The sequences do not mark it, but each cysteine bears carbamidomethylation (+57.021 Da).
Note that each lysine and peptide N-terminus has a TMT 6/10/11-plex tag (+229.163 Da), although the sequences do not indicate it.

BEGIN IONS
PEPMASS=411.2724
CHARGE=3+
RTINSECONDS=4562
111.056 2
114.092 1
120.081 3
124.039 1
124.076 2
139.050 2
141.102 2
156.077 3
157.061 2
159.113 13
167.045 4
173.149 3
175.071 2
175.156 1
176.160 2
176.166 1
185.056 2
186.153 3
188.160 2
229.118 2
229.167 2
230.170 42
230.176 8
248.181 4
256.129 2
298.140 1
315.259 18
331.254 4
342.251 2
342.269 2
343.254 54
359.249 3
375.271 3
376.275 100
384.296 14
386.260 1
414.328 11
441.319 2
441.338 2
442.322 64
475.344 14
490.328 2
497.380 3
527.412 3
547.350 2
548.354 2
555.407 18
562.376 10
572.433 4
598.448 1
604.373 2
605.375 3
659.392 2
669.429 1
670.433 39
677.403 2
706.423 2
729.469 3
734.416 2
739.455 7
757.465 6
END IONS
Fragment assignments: y1 = 376.275, y2 = 475.344, y3 = 562.376, y4 = 677.403, b1 = 343.254, b2 = 442.322, b3 = 555.407, b4 = 670.433, b5 = 757.465, y1-NH3 = 359.249, y4-H2O = 659.392, b5-H2O = 739.455, a1 = 315.259, a2 = 414.328, a3 = 527.412, a5 = 729.469, LD internal = 229.118, intact tag = 230.170
Possible peptides:
1) LVLDSVK: 0.98
Mods: only the fixed ones | Elemental formula: C51[13C]8H104N10[15N]2O15 | Calculated monoisotopic mass: 1230.7953 Da | Precursor mass error: +0.0 ppm | Share of listed intensity explained: 77% | Cleavages seen: 6 of 6 | From protein: Tubulin-specific chaperone A (TBCA, O75347) | Residues: 99-105 | Species: Homo sapiens

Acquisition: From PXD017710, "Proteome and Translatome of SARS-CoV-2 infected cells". In terms of species, the sample is from Homo sapiens. Sample details: run type: fraction series; material: cells; fraction: 6. Proteins were proteolysed with trypsin. The instrument in this experiment was Q Exactive HF; ions were fragmented by HCD.